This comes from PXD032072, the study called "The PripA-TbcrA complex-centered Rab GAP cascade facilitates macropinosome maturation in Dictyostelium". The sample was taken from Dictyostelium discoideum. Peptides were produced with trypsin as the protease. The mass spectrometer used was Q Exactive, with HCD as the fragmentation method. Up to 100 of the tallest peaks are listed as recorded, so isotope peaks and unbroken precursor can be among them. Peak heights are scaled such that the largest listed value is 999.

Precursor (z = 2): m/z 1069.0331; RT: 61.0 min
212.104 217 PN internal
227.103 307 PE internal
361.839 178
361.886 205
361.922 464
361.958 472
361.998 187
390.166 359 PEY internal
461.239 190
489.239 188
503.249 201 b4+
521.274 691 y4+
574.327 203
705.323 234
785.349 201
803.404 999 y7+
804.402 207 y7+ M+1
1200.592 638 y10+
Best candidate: LPEYVSTFPNWPGQPYNK - 60%
Precursor neutral mass: 2136.052 Da